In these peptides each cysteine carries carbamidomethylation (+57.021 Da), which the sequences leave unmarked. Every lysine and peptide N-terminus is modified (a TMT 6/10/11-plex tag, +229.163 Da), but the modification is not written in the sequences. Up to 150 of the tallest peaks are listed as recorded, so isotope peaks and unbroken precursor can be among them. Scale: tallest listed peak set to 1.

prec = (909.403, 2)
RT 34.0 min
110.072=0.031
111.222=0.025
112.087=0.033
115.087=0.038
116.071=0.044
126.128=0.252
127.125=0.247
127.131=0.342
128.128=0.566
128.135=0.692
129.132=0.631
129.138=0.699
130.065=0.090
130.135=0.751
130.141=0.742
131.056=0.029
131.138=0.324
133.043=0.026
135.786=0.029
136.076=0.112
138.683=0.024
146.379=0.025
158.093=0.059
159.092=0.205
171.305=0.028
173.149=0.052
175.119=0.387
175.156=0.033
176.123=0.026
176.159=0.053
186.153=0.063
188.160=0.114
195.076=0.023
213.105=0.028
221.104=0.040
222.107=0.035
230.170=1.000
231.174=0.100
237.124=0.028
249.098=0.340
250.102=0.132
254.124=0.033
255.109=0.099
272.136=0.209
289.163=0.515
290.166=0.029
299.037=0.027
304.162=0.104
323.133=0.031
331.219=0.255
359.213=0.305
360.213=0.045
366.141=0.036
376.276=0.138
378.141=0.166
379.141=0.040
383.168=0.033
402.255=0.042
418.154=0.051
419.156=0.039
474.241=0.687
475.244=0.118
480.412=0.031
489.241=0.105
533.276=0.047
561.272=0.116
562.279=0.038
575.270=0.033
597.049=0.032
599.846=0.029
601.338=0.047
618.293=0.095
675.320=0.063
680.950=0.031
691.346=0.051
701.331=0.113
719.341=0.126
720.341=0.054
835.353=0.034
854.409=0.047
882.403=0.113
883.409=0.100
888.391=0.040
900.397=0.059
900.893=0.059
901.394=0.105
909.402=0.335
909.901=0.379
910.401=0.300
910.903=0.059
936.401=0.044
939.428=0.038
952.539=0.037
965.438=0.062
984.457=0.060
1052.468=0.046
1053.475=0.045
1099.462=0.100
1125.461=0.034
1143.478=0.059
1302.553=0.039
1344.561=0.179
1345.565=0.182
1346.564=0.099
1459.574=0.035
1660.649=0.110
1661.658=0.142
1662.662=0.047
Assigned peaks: 175.119 y1 | 289.163 y2 | 489.241 y4 | 675.320 y5 | 835.353 y6 | 936.401 y7 | 1099.462 y8 | 1344.561 y11 | 359.213 b1 | 474.241 b2 | 561.272 b3 | 618.293 b4 | 719.341 b5 | 882.403 b6 | 1143.478 b8 | 158.093 y1-NH3 | 272.136 y2-NH3 | 701.331 b5-H2O | 965.438 b7-H2O | 1125.461 b8-H2O | 331.219 a1 | 533.276 a3 | 691.346 a5 | 854.409 a6 | 900.397 p-H2O^2 | 909.402 p^2 | 418.154 internal CWA | 112.087 imm R-NH3 | 133.043 imm C(cam) | 136.076 imm Y | 159.092 imm W | 230.170 intact tag | 126.128 reporter | 127.125 reporter | 127.131 reporter | 128.128 reporter | 128.135 reporter | 129.132 reporter | 129.138 reporter | 130.135 reporter | 130.141 reporter | 131.138 reporter | 176.123 y1+i | 231.174 intact tag+i | 290.166 y2+i | 360.213 b1+i | 475.244 b2+i | 562.279 b3+i | 720.341 b5+i | 883.409 b6+i | 900.893 p-H2O^2+i | 901.394 p-H2O^2+2i | 909.901 p^2+i | 910.401 p^2+2i | 910.903 p^2+3i | 1345.565 y11+i | 1346.564 y11+2i
Putative IDs:
#1 EDSGTYTCWAENR	secure, 99%
PTMs: only the fixed ones; Formula: C73[13C]4H113N20[15N]O28S; Matched intensity: 81%; Bonds covered: 11 of 12; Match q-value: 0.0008; From protein: Hemicentin-2 (Hmcn2, A2AJ76); Position in protein: 4224-4236; Organism: Mus musculus; Precursor neutral mass: 1816.791 Da

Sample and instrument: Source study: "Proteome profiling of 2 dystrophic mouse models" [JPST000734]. In terms of species, the sample is from Mus musculus. Sample details: strain: C57BL/6 background; material: tibialis anterior muscle; health: mixed: healthy and Duchenne muscular dystrophy models; time: 80 weeks of age; multiplexed genotypes: wild type, mdx, mdx52 (3 mice each); fraction: IEF fraction 16. For digestion, trypsin was used. Acquisition: HCD on Q Exactive.